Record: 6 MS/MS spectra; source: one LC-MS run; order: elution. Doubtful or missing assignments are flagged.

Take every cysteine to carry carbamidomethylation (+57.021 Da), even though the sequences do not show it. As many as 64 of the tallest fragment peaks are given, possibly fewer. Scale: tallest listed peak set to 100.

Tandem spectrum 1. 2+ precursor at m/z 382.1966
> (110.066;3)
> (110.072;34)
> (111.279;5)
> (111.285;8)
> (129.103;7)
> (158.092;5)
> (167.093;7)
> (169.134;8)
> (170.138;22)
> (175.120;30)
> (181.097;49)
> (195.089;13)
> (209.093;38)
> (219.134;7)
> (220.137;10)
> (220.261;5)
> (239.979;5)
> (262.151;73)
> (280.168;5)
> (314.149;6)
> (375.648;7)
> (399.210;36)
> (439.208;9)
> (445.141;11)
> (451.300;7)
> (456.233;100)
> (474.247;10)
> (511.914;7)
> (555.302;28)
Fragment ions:
imm(H) 110.07
y1-NH3 158.09
int(GH-CO) 167.09
y1 175.12
a2 181.10
int(GH) 195.09
b2 209.09
y2 262.15
a3 280.17
y3 399.21
y4-NH3 439.21
y4 456.23
y5 555.30
Leading candidate: (-17.03)-QPVGHSR - 99%
Mods: cyclisation to pyroglutamate on the N-terminus; Explained intensity: 77%; Bond coverage: 5 of 6

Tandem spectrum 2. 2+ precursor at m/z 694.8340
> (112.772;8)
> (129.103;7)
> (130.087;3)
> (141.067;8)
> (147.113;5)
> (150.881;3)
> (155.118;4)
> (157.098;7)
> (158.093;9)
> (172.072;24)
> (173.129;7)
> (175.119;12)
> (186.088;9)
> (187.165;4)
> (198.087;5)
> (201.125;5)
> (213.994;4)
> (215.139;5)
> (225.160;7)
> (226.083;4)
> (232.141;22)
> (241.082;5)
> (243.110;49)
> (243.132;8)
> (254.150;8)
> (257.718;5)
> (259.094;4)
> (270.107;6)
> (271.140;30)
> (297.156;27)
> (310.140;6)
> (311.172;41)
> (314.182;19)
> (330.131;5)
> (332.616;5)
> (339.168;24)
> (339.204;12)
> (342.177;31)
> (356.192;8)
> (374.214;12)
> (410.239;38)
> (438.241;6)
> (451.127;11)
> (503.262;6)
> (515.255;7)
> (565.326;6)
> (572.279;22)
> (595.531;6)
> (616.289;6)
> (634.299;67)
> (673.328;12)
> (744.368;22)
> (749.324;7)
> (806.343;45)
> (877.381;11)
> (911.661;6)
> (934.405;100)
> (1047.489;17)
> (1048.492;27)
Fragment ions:
a2 129.10
b2 157.10
y1-NH3 158.09
int(GN) 172.07
y1 175.12
int(NA) 186.09
int(GNA) 243.11
b3 271.14
a4 314.18
b4 342.18
int(GNAL) 356.19
y3 374.21
b5-NH3 438.24
y4 503.26
y5-H2O 616.29
y5 634.30
y6 749.32
y7 806.34
y8 877.38
y9 934.41
y10 1047.49
Leading candidate: VGNALGAGDMEQAR - 99%
Mods: none; Explained intensity: 54%; Bond coverage: 11 of 13

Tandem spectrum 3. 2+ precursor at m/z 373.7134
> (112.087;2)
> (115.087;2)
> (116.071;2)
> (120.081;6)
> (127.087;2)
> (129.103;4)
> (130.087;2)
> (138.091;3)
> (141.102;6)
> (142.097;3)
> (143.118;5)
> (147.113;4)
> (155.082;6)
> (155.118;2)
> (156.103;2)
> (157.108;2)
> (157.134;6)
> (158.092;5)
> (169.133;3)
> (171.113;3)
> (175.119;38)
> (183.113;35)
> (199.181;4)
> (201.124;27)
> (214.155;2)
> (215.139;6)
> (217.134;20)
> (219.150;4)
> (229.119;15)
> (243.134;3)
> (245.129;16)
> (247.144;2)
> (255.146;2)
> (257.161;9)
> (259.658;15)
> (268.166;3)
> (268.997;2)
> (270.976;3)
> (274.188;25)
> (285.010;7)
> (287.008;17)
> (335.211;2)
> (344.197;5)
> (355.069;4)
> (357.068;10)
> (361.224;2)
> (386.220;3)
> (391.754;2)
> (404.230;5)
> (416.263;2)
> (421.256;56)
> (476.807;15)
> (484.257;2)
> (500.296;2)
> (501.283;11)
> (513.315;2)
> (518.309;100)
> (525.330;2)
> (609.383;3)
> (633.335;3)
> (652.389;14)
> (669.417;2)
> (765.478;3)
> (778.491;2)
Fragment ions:
imm(R-NH3) 112.09
imm(F) 120.08
y1-H2O 157.11
y1-NH3 158.09
y1 175.12
a2 201.12
int(PF-CO) 217.13
int(FV-CO) 219.15
b2 229.12
int(PF) 245.13
int(FV) 247.14
y2-NH3 257.16
y4++ 259.66
y2 274.19
int(PFV) 344.20
y3-NH3 404.23
y3 421.26
y4-H2O 500.30
y4-NH3 501.28
y4 518.31
y5 633.34
Leading candidate: IDPFVR - 99%
Mods: none; Explained intensity: 64%; Bond coverage: 5 of 5

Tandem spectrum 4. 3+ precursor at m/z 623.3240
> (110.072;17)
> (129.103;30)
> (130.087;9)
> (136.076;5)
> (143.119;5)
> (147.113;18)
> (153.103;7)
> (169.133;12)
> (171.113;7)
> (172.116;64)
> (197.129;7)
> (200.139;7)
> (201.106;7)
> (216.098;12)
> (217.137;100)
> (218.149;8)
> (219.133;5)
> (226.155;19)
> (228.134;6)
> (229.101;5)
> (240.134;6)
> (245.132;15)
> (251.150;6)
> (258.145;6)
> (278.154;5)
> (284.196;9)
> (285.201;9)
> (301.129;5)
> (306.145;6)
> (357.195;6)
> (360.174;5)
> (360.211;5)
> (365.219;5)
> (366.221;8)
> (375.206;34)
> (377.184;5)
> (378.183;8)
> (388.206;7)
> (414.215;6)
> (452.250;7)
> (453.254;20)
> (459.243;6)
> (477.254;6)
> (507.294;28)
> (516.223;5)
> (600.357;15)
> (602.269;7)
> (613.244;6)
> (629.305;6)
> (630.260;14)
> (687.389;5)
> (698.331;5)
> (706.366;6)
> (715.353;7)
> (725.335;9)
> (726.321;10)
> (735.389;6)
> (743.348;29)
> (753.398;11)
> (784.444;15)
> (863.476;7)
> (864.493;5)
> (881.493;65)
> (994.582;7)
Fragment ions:
imm(H) 110.07
y1-H2O 129.10
y1-NH3 130.09
imm(Y) 136.08
y1 147.11
a2 217.14
b2 245.13
y2 278.15
y3-H2O 357.20
y3 375.21
int(YHL) 414.22
int(PPSPK) 507.29
int(TNYH) 516.22
y5 600.36
y6 687.39
y7 784.44
y8-H2O 863.48
y8 881.49
y9 994.58
Leading candidate: MLNTNYHLPPSPKPMK - 99%
Mods: none; Explained intensity: 48%; Bond coverage: 9 of 15

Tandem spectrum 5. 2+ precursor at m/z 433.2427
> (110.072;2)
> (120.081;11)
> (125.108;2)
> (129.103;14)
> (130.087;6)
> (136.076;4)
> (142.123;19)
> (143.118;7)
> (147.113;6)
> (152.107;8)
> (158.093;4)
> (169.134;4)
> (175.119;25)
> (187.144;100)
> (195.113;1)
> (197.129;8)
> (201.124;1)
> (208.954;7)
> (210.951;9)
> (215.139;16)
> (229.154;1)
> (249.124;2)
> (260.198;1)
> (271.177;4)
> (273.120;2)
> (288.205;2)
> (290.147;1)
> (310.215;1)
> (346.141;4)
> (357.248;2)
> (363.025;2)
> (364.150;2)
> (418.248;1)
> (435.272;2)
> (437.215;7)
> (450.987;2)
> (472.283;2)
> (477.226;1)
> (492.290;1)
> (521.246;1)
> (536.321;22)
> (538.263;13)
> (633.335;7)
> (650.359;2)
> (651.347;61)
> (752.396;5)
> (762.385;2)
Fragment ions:
imm(F) 120.08
y1-NH3 158.09
y1 175.12
a2 187.14
b2-H2O 197.13
b2 215.14
int(TF) 249.12
y2-NH3 273.12
y2 290.15
b3-H2O 310.22
int(TFN(+0.98)-H2O) 346.14
int(TFN(+0.98)) 364.15
y3 437.22
y4 538.26
y5-H2O 633.34
y5 651.35
y6 752.40
Leading candidate: LTLTFN(+0.98)R - 99%
Mods: deamidation on N6; Explained intensity: 66%; Bond coverage: 6 of 6

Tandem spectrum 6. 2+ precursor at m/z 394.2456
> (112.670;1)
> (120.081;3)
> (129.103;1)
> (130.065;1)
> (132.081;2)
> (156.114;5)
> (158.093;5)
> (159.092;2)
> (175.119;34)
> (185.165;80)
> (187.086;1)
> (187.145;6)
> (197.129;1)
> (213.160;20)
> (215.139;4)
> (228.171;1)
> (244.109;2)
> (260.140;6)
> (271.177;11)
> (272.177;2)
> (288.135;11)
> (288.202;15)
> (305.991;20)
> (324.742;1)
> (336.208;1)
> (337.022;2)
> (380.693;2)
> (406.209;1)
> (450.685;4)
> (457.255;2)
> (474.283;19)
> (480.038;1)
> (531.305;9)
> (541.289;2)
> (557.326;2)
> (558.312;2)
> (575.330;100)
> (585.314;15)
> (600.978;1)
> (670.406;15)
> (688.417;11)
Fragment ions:
y1-NH3 158.09
imm(W) 159.09
y1 175.12
a2 185.17
int(LT-CO) 187.15
int(LT-H2O) 197.13
b2 213.16
int(LT) 215.14
int(TW-CO) 260.14
y2-NH3 271.18
int(TW) 288.14
y2 288.20
y3-NH3 457.26
y3 474.28
y4-H2O 557.33
y4 575.33
y5-H2O 670.41
y5 688.42
Leading candidate: VLTWLR - 50%; VITWLR - 50%
These differ only by I and L, which have the same mass.

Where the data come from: Species sampled: Homo sapiens. Proteolysis: trypsin. Fragmentation by HCD.